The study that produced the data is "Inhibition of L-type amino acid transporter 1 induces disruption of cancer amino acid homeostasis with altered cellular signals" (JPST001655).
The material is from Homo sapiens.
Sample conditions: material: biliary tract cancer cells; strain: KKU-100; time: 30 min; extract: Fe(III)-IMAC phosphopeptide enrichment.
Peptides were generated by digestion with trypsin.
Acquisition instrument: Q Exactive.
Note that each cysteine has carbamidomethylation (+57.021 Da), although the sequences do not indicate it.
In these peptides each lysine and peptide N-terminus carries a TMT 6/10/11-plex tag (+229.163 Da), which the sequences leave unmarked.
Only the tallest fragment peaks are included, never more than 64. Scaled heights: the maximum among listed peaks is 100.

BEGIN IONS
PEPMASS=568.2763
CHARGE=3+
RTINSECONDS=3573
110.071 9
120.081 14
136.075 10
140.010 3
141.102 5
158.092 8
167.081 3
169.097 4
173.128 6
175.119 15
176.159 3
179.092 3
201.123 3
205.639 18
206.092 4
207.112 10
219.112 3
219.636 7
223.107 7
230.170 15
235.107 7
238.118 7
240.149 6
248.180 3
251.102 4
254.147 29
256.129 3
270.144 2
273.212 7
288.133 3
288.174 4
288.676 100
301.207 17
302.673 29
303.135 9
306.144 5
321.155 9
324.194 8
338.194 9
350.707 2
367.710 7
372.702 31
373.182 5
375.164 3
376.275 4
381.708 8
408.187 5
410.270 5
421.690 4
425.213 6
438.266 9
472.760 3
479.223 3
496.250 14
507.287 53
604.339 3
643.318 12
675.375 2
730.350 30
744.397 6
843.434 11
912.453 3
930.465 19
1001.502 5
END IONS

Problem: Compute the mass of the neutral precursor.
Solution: Result 1701.807 Da; calc: (m/z − 1.00728) × 3.

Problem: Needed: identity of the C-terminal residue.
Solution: Arginine, written R.

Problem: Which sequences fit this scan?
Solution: AHS[+79.9663]PASLSFASYR
Confidence: 0.99

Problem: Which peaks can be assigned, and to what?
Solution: 110.07 = immonium H, 120.08 = immonium F, 136.08 = immonium Y, 141.10 = internal PA-CO, 158.09 = y1-NH3, 169.10 = internal PA, 173.13 = internal SL-CO, 175.12 = y1, 201.12 = internal SL, 207.11 = internal SF-CO, 219.11 = internal FA, 219.64 = b2++, 223.11 = internal SY-CO, 230.17 = whole tag, 235.11 = internal SF, 238.12 = internal PAS-H2O, 251.10 = internal SY, 254.15 = b3-H3PO4++, 256.13 = internal PAS, 273.21 = a1, 288.13 = internal SFA-H2O, 301.21 = b1, 302.67 = b4-H3PO4++, 303.14 = b3++, 306.14 = internal SFA, 321.16 = y2-NH3, 338.19 = b5-H3PO4++, 381.71 = b6-H3PO4++, 408.19 = y3-NH3, 410.27 = a2, 421.69 = b6-H2O++, 425.21 = y3, 438.27 = b2, 479.22 = y4-NH3, 496.25 = y4, 507.29 = b3-H3PO4, 604.34 = b4-H3PO4, 643.32 = y5, 675.38 = b5-H3PO4, 730.35 = y6, 843.43 = y7, 912.45 = y8-H2O, 930.47 = y8, 1001.50 = y9

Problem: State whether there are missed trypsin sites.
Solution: The peptide contains none.

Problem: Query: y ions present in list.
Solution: y1, y3, y4, y5, y6, y7, y8 and y9.

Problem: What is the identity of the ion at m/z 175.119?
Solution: The signal at m/z 175.119 corresponds to y1, namely the last residue (R), charge 1+.

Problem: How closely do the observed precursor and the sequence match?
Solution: Theoretical m/z 568.2766; mass error -0.5 ppm.